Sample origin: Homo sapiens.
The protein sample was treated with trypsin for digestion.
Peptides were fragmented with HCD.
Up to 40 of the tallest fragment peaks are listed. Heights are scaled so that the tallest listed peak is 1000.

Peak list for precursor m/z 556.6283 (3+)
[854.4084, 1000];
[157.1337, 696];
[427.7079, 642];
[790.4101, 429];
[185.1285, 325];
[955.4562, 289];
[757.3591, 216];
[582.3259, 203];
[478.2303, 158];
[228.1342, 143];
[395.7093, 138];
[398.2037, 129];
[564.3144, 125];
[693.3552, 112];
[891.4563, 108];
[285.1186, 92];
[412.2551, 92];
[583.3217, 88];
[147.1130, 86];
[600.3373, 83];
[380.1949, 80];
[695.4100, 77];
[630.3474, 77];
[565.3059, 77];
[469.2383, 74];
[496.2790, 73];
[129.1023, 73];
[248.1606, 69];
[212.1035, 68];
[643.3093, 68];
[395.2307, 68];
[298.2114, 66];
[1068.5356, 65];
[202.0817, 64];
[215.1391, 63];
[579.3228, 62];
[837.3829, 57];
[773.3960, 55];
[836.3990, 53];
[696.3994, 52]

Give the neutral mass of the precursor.
Using (m/z − 1.00728) × 3, the mass is 1666.863 Da.

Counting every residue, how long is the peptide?
Peptide length = 15 residues.

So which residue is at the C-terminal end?
Lysine, i.e. K.

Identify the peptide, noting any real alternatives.
AIINSTITPNM(ox)TFTK
Est. probability: 99%

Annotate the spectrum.
129.1023 [y1-H2O] | 147.1130 [y1] | 157.1337 [a2] | 185.1285 [b2] | 202.0817 [internal NS] | 212.1035 [internal PN] | 215.1391 [internal TI] | 228.1342 [internal IN] | 248.1606 [y2] | 298.2114 [b3] | 395.2307 [y3] | 395.7093 [y7-CH4SO 2+] | 412.2551 [b4] | 427.7079 [y7 2+] | 478.2303 [y8 2+] | 496.2790 [y4] | 582.3259 [b6-H2O] | 600.3373 [b6] | 643.3093 [y5] | 693.3552 [y6-CH4SO] | 695.4100 [b7-H2O] | 696.3994 [b7-NH3] | 757.3591 [y6] | 790.4101 [y14-NH3 2+] | 836.3990 [y7-H2O] | 837.3829 [y7-NH3] | 854.4084 [y7] | 891.4563 [y8-CH4SO] | 955.4562 [y8] | 1068.5356 [y9]

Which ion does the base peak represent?
Peak at m/z 854.4084, assigned y7: the last 7 residues (PNMTFTK), charge 1+.

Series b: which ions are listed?
b2, b3, b4 and b6.